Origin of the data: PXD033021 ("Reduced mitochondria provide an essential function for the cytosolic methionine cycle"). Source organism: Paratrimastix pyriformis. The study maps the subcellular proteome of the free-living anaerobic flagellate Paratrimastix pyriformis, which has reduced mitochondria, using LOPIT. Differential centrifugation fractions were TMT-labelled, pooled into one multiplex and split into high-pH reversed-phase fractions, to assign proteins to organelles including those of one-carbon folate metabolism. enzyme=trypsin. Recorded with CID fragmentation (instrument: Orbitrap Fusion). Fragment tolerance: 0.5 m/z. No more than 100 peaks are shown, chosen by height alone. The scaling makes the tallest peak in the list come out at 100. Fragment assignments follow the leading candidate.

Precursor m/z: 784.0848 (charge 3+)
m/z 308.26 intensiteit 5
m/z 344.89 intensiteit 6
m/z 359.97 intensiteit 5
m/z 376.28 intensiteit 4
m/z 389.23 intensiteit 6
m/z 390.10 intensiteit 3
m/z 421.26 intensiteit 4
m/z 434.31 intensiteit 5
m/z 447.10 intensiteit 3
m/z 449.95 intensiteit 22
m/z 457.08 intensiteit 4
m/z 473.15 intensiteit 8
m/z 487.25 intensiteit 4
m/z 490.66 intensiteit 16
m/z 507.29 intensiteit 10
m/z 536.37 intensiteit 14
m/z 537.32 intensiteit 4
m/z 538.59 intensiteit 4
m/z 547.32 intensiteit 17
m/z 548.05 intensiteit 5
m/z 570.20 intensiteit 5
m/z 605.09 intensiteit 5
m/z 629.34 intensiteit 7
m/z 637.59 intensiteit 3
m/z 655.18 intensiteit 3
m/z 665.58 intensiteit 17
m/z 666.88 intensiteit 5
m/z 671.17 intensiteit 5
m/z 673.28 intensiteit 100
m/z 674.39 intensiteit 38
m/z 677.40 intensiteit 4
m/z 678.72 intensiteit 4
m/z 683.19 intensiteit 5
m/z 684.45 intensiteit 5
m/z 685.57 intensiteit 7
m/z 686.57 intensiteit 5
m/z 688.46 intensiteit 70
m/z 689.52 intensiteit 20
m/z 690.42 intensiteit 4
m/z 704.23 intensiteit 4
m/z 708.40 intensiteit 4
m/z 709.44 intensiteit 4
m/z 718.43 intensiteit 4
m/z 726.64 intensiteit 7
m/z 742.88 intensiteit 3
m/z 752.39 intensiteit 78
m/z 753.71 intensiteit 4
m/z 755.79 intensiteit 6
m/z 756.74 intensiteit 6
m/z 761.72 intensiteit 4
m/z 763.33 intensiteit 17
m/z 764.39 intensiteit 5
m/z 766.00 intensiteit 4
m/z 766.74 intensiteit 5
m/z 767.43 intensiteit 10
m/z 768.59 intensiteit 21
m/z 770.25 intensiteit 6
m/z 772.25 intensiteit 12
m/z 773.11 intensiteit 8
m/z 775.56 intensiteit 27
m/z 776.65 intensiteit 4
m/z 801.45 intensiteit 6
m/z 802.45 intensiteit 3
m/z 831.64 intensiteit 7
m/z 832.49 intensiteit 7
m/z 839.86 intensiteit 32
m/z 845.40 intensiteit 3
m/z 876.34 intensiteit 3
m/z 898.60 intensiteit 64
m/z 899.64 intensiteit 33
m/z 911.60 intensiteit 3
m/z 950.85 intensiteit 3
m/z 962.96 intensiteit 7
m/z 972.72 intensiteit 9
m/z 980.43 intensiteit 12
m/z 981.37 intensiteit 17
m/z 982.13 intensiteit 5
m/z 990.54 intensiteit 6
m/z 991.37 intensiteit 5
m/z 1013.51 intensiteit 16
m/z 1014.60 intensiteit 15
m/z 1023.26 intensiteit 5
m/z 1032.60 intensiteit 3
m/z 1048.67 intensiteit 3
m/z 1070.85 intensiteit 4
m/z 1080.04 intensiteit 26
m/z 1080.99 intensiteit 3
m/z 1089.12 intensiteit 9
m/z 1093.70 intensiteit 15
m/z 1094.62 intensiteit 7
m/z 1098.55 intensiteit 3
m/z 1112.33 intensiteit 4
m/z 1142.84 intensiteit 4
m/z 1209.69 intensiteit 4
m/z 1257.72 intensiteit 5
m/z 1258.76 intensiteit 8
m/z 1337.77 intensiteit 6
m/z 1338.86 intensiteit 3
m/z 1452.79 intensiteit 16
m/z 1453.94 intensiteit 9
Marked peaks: y3 = 389.23, y8 2+ = 449.95, b3 = 487.25, y9 2+ = 507.29, b9 2+ = 547.32, y11 2+ = 629.34, b5 = 673.28, b5 isotope = 674.39, y6 = 688.46, y6 isotope = 689.52, b6-H2O = 752.39, b13 2+ = 775.56, y7 = 801.45, y7 isotope = 802.45, y15 2+ = 839.86, y8 = 898.60, y8 isotope = 899.64, b17-H2O 2+ = 972.72, b8 = 980.43, b17 2+ = 981.37, y9 = 1013.51, b9 = 1093.70, b9 isotope = 1094.62, y11 = 1257.72, b11 = 1337.77, b11 isotope = 1338.86, b12 = 1452.79, b12 isotope = 1453.94
Matches:
  (+229.16)-GEAGEPPLLDEDPLPTTTIR: firm, 99%
Modifications: a TMT 6/10/11-plex tag on the N-terminus
Calculated mass: 2349.2267 Da
Matched intensity: 59%
Backbone bonds with an ion: 9 of 19
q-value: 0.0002
Protein match: Serine/threonine protein kinase (PAPYR_3676, A0ABQ8UU69)
Protein positions: 362-381
Observed mass: 2349.233 Da
Order taken from the database: G1-A3, G4-E5, P6-L8, D10-E11, P15-T17, T18-R20